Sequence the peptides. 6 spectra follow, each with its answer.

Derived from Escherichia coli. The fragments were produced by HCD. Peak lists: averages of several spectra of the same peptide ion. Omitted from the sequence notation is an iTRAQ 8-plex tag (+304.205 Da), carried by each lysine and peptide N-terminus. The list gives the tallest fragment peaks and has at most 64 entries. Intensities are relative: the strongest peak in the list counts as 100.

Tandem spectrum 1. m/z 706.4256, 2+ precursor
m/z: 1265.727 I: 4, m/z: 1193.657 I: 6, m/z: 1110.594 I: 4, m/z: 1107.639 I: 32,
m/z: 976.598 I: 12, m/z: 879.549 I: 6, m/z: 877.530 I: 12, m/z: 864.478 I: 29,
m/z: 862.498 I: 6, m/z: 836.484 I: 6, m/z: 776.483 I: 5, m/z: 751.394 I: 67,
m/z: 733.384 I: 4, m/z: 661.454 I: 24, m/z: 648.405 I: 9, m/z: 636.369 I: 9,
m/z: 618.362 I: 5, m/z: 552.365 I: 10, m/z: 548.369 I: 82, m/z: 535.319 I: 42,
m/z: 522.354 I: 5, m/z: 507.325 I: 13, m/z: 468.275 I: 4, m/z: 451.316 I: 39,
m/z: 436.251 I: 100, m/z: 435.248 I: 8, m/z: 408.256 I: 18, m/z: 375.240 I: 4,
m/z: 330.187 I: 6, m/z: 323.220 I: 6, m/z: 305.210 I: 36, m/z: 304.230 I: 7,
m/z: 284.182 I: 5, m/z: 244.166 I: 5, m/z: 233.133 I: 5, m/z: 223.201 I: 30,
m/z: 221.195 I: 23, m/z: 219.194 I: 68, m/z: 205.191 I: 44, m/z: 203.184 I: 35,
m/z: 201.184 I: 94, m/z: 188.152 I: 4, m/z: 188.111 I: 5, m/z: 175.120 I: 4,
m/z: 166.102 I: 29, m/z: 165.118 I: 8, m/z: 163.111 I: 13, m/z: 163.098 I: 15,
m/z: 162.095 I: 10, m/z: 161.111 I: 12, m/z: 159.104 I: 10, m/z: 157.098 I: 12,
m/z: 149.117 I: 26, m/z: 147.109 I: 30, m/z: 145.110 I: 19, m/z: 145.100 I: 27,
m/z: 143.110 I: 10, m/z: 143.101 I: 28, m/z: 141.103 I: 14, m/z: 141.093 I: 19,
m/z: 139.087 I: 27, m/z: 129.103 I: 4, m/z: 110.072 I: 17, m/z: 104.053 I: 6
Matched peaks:
- y1 +K, 451.316
- y2 +P, 548.369
- y3 +L, 661.454
- y4 +D, 776.483
- y5 +T, 877.530
- y6 +V, 976.598
- b1 +M, 436.251
- b2 +V, 535.319
- b3 +T, 636.369
- b4 +D, 751.394
- b5 +L, 864.478
- b3-H2O, 618.362
- b4-H2O, 733.384
- a1, 408.256
- a2, 507.325
- a5, 836.484
- imm(M), 104.053
- tag ion, 305.210
Proposed sequence: MVTDLPK (confidence 0.99)

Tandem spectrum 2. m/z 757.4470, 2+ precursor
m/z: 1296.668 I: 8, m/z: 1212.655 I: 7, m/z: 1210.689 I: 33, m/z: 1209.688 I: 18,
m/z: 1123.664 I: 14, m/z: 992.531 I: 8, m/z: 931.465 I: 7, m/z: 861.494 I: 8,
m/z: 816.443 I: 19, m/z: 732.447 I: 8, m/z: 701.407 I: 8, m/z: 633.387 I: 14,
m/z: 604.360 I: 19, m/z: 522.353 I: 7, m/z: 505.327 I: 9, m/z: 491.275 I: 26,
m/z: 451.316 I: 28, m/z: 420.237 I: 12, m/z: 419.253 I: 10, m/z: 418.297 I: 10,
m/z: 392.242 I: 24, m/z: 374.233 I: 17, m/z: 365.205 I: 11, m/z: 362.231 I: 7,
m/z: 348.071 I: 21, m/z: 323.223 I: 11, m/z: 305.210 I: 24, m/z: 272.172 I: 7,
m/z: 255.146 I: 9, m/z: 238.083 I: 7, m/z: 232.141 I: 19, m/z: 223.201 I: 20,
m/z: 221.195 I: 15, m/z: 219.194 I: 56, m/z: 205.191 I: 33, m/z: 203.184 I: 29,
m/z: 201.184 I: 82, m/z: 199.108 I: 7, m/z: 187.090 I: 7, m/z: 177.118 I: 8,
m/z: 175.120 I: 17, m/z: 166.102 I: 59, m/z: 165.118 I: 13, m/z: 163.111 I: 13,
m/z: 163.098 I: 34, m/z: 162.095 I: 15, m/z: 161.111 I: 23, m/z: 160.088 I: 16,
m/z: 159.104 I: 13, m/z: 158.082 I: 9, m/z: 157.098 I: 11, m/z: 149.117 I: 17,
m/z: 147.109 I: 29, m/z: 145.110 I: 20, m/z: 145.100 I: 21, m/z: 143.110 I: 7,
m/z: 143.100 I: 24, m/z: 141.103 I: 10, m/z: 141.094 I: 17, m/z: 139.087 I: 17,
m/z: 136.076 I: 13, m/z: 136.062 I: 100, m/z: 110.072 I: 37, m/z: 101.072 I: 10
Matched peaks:
- y1 +K, 451.316
- y2 +A, 522.353
- b1 +S, 392.242
- b2 +I, 505.327
- b3 +Q, 633.387
- b4 +V, 732.447
- b5 +E, 861.494
- b6 +M, 992.531
- imm(Q), 101.072
- tag ion, 305.210
Proposed sequence: SIQVEMAK (confidence 0.90)

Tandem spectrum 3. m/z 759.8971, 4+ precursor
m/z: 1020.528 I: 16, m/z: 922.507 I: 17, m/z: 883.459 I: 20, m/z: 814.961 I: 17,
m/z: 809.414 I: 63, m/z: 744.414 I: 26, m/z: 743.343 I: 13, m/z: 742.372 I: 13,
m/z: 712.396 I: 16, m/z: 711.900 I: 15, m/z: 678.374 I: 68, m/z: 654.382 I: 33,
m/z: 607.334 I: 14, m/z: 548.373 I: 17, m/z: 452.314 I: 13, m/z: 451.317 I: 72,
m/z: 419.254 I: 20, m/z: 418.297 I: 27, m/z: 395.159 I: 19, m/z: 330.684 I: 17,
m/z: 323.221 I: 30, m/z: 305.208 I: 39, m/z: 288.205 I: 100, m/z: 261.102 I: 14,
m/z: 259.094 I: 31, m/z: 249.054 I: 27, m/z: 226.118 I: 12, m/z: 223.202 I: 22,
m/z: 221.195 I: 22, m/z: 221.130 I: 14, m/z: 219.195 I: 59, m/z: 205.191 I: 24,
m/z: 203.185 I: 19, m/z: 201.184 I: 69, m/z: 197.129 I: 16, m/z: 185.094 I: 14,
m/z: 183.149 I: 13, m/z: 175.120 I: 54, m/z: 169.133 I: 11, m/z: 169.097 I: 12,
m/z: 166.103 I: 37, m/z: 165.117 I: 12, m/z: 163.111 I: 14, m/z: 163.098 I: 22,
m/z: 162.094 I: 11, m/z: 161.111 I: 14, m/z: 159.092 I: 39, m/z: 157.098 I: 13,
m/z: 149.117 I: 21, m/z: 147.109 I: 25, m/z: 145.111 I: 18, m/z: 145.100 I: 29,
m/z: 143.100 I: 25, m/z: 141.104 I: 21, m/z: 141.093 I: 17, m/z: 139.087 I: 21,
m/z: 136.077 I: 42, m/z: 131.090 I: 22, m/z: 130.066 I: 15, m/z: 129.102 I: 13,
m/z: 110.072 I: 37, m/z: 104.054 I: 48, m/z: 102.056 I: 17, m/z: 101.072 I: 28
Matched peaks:
- y1 +R, 175.120
- y2 +L, 288.205
- y6, 744.414
- y8²⁺ +MK, 654.382
- y9²⁺ +N(deam), 711.900
- y12²⁺ +N(deam)EV, 883.459
- b1 +N, 419.254
- b3 +ST, 607.334
- b4 +A, 678.374
- b5 +M, 809.414
- b6 +L, 922.507
- imm(E), 102.056
- imm(M), 104.054
- y9²⁺ M+1, 712.396
Proposed sequence: NSTAMLTTFN(deam)EVN(deam)MKPIMDLR (confidence 0.99)

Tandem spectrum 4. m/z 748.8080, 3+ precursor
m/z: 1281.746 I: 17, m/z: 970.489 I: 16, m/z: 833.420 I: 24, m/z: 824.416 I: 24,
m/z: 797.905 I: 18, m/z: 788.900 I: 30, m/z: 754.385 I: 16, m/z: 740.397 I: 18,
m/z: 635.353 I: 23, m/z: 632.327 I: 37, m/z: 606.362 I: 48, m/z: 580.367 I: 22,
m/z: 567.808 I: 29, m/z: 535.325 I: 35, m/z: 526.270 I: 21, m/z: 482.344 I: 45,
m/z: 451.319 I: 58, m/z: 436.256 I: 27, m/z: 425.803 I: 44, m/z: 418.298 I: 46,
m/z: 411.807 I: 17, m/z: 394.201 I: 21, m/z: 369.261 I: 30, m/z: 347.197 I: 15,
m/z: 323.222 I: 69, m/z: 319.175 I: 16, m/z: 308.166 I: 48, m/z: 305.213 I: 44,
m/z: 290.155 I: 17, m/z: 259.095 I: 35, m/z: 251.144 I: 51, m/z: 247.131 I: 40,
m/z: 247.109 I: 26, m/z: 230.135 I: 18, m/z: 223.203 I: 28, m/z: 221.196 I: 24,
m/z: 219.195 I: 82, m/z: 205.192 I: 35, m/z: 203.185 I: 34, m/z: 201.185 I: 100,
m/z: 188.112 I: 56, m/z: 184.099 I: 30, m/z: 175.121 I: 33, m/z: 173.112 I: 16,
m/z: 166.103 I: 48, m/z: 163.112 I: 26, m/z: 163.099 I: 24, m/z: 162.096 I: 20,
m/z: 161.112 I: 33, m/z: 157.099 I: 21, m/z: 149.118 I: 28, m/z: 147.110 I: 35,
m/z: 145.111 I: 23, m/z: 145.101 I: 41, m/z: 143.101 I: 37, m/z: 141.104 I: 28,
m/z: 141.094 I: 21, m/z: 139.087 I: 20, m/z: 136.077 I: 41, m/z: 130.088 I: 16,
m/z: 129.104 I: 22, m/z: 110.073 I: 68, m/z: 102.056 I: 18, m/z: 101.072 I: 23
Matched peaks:
- y1 +K, 451.319
- y2 +E, 580.367
- y8, 1281.746
- b1²⁺ +K, 369.261
- b2²⁺ +L, 425.803
- b3²⁺ +L, 482.344
- imm(Q), 101.072
- imm(E), 102.056
- imm(Y), 136.077
- tag ion, 305.213
Proposed sequence: KLLPSLYQLEK (confidence 0.90)

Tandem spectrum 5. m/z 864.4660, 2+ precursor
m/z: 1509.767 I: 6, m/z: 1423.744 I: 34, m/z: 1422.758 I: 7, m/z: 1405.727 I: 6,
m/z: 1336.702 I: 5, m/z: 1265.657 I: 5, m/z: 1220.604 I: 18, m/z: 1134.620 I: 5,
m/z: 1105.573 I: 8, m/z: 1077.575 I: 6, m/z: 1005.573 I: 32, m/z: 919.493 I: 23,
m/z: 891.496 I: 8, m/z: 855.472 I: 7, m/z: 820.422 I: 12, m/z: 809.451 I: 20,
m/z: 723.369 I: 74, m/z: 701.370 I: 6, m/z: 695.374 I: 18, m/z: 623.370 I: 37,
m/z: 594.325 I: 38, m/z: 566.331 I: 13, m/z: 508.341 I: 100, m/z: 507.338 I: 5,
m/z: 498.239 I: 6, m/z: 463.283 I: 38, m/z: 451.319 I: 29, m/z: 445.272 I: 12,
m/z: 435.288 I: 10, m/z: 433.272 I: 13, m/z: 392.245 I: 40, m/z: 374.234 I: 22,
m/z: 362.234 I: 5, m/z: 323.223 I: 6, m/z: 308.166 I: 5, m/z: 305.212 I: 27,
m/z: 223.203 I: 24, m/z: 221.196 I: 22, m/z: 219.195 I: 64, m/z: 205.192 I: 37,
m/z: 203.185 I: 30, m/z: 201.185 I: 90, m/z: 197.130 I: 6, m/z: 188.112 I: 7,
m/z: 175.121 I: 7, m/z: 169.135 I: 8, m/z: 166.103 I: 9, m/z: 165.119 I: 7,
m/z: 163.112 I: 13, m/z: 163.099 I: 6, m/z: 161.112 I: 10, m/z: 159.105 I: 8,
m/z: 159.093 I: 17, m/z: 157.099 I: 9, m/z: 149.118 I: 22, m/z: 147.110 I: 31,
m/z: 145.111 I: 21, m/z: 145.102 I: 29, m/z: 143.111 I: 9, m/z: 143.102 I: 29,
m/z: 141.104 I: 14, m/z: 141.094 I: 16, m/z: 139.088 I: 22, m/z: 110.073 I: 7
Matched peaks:
- y1 +K, 451.319
- y2 +G, 508.341
- y3 +N(deam), 623.370
- y4 +W, 809.451
- y6 +PV, 1005.573
- y7 +E, 1134.620
- y8 +M, 1265.657
- y9 +A, 1336.702
- b1 +S, 392.245
- b2 +A, 463.283
- b3 +M, 594.325
- b4 +E, 723.369
- b5 +P, 820.422
- b6 +V, 919.493
- b7 +W, 1105.573
- b8 +N(deam), 1220.604
- y5-NH3, 891.496
- b2-H2O, 445.272
- a2, 435.288
- a3, 566.331
- a4, 695.374
- a7, 1077.575
- prec-H2O²⁺, 855.472
- internal-PV-CO, 169.135
- internal-PV, 197.130
- internal-PVWN(deam), 498.239
- imm(W), 159.093
- tag ion, 305.212
Proposed sequence: SAMEPVWN(deam)GK (confidence 0.99)

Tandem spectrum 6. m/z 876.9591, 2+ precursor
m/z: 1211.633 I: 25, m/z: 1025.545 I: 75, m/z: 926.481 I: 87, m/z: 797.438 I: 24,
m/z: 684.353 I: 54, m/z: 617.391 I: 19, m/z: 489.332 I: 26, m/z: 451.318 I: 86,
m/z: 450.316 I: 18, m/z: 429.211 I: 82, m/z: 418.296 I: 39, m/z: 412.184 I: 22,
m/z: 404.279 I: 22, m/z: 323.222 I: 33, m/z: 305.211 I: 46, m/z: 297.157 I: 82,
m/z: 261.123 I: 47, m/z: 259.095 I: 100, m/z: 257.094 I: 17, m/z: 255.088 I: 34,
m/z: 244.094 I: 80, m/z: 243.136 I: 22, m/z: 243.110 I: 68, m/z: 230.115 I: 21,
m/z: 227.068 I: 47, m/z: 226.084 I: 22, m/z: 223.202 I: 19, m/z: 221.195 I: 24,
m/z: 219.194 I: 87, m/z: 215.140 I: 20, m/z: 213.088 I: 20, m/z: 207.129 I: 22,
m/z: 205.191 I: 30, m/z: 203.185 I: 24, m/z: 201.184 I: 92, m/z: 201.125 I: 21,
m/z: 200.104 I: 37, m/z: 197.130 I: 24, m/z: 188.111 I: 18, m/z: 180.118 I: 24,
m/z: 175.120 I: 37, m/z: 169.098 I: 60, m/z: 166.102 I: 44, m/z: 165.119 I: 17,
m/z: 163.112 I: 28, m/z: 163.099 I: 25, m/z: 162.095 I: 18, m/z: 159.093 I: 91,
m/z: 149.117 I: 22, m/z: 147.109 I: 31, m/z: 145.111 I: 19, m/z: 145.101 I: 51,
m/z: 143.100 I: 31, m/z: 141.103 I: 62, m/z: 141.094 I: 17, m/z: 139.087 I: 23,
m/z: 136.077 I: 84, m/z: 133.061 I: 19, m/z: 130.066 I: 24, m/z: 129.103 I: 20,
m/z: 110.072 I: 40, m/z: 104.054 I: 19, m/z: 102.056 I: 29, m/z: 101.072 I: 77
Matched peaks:
- y1 +N, 133.061
- y2 +Q, 261.123
- y4 +PA, 429.211
- b3 +TYD, 684.353
- b4 +L, 797.438
- b5 +E, 926.481
- b6 +V, 1025.545
- b7 +W, 1211.633
- y2-H2O, 243.110
- y2-NH3, 244.094
- y4-NH3, 412.184
- internal-PAQ, 297.157
- imm(Q), 101.072
- imm(E), 102.056
- imm(Y), 136.077
- imm(W), 159.093
- tag ion, 305.211
Proposed sequence: TYDLEVWIPAQN (confidence 0.99)